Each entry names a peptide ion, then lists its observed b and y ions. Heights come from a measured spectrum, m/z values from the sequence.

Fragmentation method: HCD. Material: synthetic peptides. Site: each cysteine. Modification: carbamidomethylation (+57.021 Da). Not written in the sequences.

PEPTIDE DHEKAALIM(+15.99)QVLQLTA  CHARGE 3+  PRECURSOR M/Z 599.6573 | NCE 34
191.1026 100 (y(2)),
253.0931 22 (b(2)),
304.1867 6 (y(3)),
382.1357 10 (b(3)),
383.1981 5 (b(7)^2),
439.7402 4 (b(8)^2),
510.2307 3 (b(4)),
513.2579 10 (b(9)^2),
577.2872 75 (b(10)^2),
581.2678 4 (b(5)),
626.8214 97 (b(11)^2),
652.3049 10 (b(6)),
683.3634 34 (b(12)^2),
747.3927 27 (b(13)^2),
765.3890 15 (b(7)),
803.9347 6 (b(14)^2),
878.4730 12 (b(8)),
1025.5084 5 (b(9)),
1153.5670 3 (b(10)),
1252.6354 2 (b(11))

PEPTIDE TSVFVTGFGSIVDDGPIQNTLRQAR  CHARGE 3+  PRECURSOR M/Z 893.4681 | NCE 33
175.1190 7 (y(1)),
189.0870 6 (b(2)),
246.1561 1 (y(2)),
288.1554 11 (b(3)),
374.2146 2 (y(3)),
435.2238 6 (b(4)),
534.2922 1 (b(5)),
598.8466 2 (y(10)^2),
627.3573 100 (y(11)^2),
684.8707 30 (y(12)^2),
742.3842 4 (y(13)^2),
791.9185 6 (y(14)^2),
848.4604 4 (y(15)^2),
891.9765 4 (y(16)^2),
920.4872 16 (y(17)^2),
986.5490 1 (y(8)),
994.0214 8 (y(18)^2),
1022.5322 25 (y(19)^2),
1073.0560 41 (y(20)^2),
1122.5902 13 (y(21)^2),
1196.1244 10 (y(22)^2),
1245.6586 1 (y(23)^2),
1253.7073 6 (y(11)),
1368.7343 1 (y(12))

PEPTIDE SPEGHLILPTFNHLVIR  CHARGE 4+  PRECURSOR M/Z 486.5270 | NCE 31
175.1190 8 (y(1)),
185.0921 6 (b(2)),
254.6112 2 (b(5)^2),
288.2030 5 (y(2)),
311.1532 6 (b(6)^2),
319.2108 7 (y(5)^2),
366.2136 16 (y(9)^3),
367.6952 4 (b(7)^2),
376.2323 4 (y(6)^2),
387.2714 17 (y(3)),
403.9083 2 (y(10)^3),
424.2372 2 (b(8)^2),
449.7665 10 (y(7)^2),
500.2903 16 (y(8)^2),
500.3555 18 (y(4)),
508.2150 12 (b(5)),
524.9839 3 (y(13)^3),
543.9911 3 (y(14)^3),
548.8167 100 (y(9)^2),
587.0053 7 (y(15)^3),
605.3588 26 (y(10)^2),
619.3562 14 (y(16)^3),
621.2991 20 (b(6)),
637.4144 14 (y(5)),
661.9008 3 (y(11)^2),
718.4428 2 (y(12)^2),
734.3832 18 (b(7)),
751.4573 12 (y(6)),
847.4672 5 (b(8)),
898.5258 10 (y(7)),
999.5734 7 (y(8)),
1096.6262 7 (y(9))

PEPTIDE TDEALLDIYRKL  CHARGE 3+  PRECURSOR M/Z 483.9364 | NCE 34
132.1019 24 (y(1)),
217.0819 54 (b(2)),
260.1969 9 (y(2)),
346.1245 8 (b(3)),
346.7263 9 (y(5)^2),
404.2398 7 (y(6)^2),
416.2980 12 (y(3)),
417.1616 8 (b(4)),
460.7818 20 (y(7)^2),
517.3239 8 (y(8)^2),
530.2457 4 (b(5)),
552.8424 9 (y(9)^2),
579.3613 54 (y(4)),
617.3637 6 (y(10)^2),
674.8772 5 (y(11)^2),
692.4454 47 (y(5)),
807.4723 100 (y(6)),
920.5564 58 (y(7)),
1033.6405 12 (y(8)),
1104.6776 5 (y(9))

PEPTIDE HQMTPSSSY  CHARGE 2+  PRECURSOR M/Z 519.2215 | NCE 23
182.0812 94 (y(1)),
266.1248 5 (b(2)),
269.1132 76 (y(2)),
298.1365 2 (b(5)^2),
341.6525 6 (b(6)^2),
356.1452 13 (y(3)),
385.1685 2 (b(7)^2),
397.1653 8 (b(3)),
428.6845 3 (b(8)^2),
443.1772 1 (y(4)),
498.2129 55 (b(4)),
540.2300 46 (y(5)),
595.2657 2 (b(5)),
641.2777 3 (y(6)),
682.2977 42 (b(6)),
769.3298 66 (b(7)),
856.3618 100 (b(8))

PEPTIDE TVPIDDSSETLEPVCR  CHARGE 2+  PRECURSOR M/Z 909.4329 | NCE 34
175.1190 17 (y(1)),
201.1234 9 (b(2)),
298.1761 3 (b(3)),
335.1496 8 (y(2)),
531.2708 100 (y(4)),
660.3134 23 (y(5)),
773.3975 17 (y(6)),
809.3749 7 (y(14)^2),
874.4451 37 (y(7)),
1003.4877 20 (y(8)),
1090.5198 30 (y(9)),
1177.5518 37 (y(10)),
1292.5787 28 (y(11)),
1407.6056 70 (y(12)),
1520.6897 14 (y(13)),
1617.7424 17 (y(14))

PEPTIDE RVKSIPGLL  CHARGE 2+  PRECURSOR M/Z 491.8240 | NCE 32
132.1019 21 (y(1)),
245.1860 26 (y(2)),
256.1768 1 (b(2)),
292.6976 1 (b(5)^2),
302.2074 5 (y(3)),
341.2239 5 (b(6)^2),
369.7347 48 (b(7)^2),
384.2718 7 (b(3)),
399.2602 65 (y(4)),
426.2767 42 (b(8)^2),
471.3038 13 (b(4)),
584.3879 100 (b(5)),
681.4406 2 (b(6)),
738.4621 67 (b(7)),
851.5461 27 (b(8))

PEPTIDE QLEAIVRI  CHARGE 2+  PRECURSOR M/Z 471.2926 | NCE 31
132.1019 5 (y(1)),
242.1499 8 (b(2)),
250.6814 3 (y(4)^2),
288.2030 16 (y(2)),
371.1925 3 (b(3)),
387.2714 49 (y(3)),
405.7452 37 (b(7)^2),
500.3555 41 (y(4)),
571.3926 65 (y(5)),
700.4352 100 (y(6)),
813.5193 16 (y(7))

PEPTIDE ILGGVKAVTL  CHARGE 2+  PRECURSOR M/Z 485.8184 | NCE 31
132.1019 28 (y(1)),
227.1754 45 (b(2)),
233.1496 29 (y(2)),
284.1969 4 (b(3)),
420.2711 2 (b(9)^2),
440.2867 6 (b(5)),
531.3501 19 (y(5)),
630.4185 3 (y(6)),
639.4188 11 (b(7)),
687.4399 7 (y(7)),
738.4872 16 (b(8)),
744.4614 100 (y(8)),
839.5349 10 (b(9)),
857.5455 33 (y(9))